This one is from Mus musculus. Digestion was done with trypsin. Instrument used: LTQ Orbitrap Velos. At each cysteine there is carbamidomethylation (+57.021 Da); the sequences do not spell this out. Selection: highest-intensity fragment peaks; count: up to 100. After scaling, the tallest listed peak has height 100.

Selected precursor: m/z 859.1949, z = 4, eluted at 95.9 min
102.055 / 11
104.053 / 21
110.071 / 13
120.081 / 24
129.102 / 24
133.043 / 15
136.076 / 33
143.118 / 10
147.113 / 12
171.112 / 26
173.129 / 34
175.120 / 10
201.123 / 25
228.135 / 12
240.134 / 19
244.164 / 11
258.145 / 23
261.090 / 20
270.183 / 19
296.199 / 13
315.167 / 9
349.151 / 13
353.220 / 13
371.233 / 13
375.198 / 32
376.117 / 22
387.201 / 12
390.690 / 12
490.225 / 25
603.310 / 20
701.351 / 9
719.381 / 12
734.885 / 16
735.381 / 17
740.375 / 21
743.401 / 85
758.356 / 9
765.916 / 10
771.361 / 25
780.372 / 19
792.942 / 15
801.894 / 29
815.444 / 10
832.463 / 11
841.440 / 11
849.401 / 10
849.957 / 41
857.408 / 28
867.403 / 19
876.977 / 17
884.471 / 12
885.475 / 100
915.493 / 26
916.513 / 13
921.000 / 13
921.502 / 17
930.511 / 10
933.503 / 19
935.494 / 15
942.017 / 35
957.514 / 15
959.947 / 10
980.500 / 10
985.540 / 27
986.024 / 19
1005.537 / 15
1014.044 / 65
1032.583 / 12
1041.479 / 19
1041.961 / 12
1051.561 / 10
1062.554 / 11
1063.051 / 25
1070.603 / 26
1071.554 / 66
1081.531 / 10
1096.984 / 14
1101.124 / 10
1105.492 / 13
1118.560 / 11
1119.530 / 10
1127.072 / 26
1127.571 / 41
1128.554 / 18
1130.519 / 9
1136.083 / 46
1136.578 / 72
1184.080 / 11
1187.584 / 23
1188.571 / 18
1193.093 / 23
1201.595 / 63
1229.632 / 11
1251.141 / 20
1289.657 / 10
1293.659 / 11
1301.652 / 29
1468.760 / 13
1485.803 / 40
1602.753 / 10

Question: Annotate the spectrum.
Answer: 147.113 y1 +K, 375.198 y3 +NN, 490.225 y4 +D, 603.310 y5 +L, 740.375 y6 +H, 1485.803 y12, 743.401 y12^2, 792.942 y13^2 +V, 849.957 y14^2 +N, 885.475 y15^2 +A, 942.017 y16^2 +L, 985.540 y17^2 +S, 1014.044 y18^2 +G, 1071.554 y19^2 +N[+0.9840], 1136.083 y20^2 +E, 1201.595 y21^2 +M, 1251.141 y22^2 +V, 1301.652 y23^2 +T, 171.112 b2 +LG, 371.233 b4 +LS, 719.381 b7 +FNS, 832.463 b8 +I, 933.503 b9 +T, 1032.583 b10 +V, 129.102 y1-H2O, 1468.760 y12-NH3, 734.885 y12-NH3^2, 841.440 y14-NH3^2, 876.977 y15-NH3^2, 1005.537 y18-NH3^2, 1062.554 y19-H2O^2, 1063.051 y19-NH3^2, 1127.072 y20-H2O^2, 1127.571 y20-NH3^2, 1193.093 y21-NH3^2, 353.220 b4-H2O, 701.351 b7-H2O, 815.444 b8-NH3, 915.493 b9-H2O, 143.118 a2, 173.129 int. LS-CO, 201.123 int. LS, 240.134 int. GLS-H2O, 258.145 int. GLS, 261.090 int. ME, 315.167 int. NSI, 349.151 int. SFN, 376.117 int. MEN[+0.9840], 102.055 imm(E), 104.053 imm(M), 110.071 imm(H), 120.081 imm(F), 735.381 y12-NH3^2 13C, 1136.578 y20^2 13C

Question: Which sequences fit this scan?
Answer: LGLSFNSITVMEN[+0.9840]GSLANVPHLRELHLDNNK 0.95